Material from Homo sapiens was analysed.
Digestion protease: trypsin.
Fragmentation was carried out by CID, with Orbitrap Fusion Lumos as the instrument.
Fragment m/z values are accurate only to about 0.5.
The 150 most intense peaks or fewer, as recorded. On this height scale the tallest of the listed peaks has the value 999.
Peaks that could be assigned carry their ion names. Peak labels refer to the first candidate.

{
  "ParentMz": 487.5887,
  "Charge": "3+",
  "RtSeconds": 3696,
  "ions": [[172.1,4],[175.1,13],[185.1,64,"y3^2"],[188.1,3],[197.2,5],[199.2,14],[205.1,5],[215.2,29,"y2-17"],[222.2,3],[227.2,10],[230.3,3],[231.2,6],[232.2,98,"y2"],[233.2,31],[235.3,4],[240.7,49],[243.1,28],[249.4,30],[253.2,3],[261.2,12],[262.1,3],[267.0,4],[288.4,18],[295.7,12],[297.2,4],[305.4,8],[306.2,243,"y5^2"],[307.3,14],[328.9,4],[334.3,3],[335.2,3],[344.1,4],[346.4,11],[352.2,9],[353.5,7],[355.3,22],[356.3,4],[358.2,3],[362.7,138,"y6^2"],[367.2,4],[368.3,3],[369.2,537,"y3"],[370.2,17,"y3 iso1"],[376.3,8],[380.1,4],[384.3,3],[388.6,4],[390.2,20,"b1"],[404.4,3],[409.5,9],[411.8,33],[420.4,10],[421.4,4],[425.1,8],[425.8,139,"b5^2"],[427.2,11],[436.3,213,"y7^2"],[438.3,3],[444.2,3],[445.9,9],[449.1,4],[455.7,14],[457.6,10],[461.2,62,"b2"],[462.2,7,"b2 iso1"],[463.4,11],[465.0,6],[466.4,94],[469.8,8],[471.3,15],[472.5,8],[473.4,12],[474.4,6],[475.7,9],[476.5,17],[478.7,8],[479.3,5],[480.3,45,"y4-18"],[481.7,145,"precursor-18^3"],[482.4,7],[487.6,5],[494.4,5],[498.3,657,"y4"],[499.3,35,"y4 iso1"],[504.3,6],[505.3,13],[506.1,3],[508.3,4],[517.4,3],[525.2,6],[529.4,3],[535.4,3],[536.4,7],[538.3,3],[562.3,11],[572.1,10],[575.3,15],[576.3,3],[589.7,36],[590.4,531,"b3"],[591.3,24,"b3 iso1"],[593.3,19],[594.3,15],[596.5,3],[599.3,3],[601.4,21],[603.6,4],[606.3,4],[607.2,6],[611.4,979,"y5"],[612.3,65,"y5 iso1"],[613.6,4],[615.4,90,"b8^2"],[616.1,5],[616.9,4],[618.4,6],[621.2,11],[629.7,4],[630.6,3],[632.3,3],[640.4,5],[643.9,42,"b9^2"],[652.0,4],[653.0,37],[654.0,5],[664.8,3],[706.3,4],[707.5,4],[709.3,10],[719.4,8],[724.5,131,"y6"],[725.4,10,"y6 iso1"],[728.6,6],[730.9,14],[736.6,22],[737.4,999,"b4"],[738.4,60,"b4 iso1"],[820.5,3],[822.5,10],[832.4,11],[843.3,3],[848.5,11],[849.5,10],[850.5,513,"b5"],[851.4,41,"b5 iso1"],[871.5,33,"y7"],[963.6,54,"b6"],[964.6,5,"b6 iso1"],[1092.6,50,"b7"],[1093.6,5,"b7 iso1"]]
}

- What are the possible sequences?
  1. (tmt)-C(cam)AEFILEHGR	near certain